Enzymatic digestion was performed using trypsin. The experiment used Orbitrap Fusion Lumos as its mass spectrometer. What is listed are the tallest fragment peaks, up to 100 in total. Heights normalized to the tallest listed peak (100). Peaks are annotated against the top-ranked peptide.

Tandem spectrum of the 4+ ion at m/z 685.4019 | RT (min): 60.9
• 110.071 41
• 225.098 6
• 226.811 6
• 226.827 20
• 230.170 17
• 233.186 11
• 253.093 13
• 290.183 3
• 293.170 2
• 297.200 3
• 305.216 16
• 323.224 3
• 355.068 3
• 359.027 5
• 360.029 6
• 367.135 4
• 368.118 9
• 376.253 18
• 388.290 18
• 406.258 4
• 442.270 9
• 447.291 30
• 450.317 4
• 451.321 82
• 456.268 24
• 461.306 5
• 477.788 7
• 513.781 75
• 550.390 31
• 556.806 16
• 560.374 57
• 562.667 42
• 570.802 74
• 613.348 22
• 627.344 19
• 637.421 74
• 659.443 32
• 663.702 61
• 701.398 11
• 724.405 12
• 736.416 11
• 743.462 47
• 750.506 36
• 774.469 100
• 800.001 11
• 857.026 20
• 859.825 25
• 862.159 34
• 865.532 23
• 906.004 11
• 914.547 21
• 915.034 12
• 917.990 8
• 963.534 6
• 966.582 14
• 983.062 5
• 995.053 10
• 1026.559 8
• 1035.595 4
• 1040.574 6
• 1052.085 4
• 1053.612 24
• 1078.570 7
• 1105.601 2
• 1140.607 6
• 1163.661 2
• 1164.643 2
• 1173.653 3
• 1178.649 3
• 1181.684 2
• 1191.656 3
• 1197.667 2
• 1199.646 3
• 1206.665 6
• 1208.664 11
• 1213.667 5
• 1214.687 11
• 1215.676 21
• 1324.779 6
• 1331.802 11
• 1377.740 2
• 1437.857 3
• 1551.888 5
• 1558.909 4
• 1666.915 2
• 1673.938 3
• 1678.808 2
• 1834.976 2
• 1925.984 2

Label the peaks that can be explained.
y1 +K[TMTpro] (451.32); y2 +V (550.39); y3 +S (637.42); y4 +I (750.51); y5 +D (865.53); y6 +T (966.58); y7 +S (1053.61); y8++ +K[TMTpro] (743.46); y9++ +I (800.00); y10++ +N (857.03); y11++ +D (914.55); y12++ +H (983.06); y13++ +D (1040.57); b1 +[TMTpro]-A (376.25); b2 +A (447.29); b3 +L (560.37); b4 +V (659.44); b5 +D (774.47); b6++ +H (456.27); b7 +D (1026.56); b7++ (513.78); b8 +N (1140.61); b8++ (570.80); b9++ +I (627.34); b10+++ +K[TMTpro] (562.67); b13++ +STD (995.05); b13+++ (663.70); b14+++ +I (701.40); y7-H2O (1035.60); DH-CO internal (225.10); DH internal (253.09); HDN internal (367.14); DHD internal (368.12); K[TMTpro]STD internal (736.42); immonium H (110.07); whole tag (305.22)

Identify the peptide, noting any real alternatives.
{"[TMTpro]-AALVDHDNIK[TMTpro]STDISVK[TMTpro]": 0.99}

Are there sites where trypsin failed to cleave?
The number of missed sites is 1: after K10.